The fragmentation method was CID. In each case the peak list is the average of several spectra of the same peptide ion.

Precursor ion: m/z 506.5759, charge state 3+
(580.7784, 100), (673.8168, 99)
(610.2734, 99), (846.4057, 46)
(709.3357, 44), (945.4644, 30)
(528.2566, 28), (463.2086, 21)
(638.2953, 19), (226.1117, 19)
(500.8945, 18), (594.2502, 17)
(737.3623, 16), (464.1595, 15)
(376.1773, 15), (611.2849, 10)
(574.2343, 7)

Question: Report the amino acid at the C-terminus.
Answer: Lysine, written K.

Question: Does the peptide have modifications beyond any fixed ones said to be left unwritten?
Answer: Negative.

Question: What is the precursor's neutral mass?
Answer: 1516.706 Da, obtained as 3 × (m/z − 1.00728).

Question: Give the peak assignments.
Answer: {"y3": 376.1773, "y4": 463.2086, "precursor-NH3^3": 500.8945, "y10^2": 580.7784, "y5": 610.2734, "y5 M+1": 611.2849, "y11^2": 673.8168, "y6": 709.3357, "y7": 846.4057, "y8": 945.4644}

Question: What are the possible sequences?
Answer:
* GNWSQVHVFSDNK, 99%

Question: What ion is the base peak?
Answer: The signal at m/z 580.7784 corresponds to y10^2, namely the last 10 residues (SQVHVFSDNK), charge 2+.

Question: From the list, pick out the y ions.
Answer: y3, y4, y5, y6, y7, y8, y10 and y11.

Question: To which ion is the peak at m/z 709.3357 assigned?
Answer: The peak at m/z 709.3357 is assigned to y6, which represents the last 6 residues (VFSDNK), charge 1+.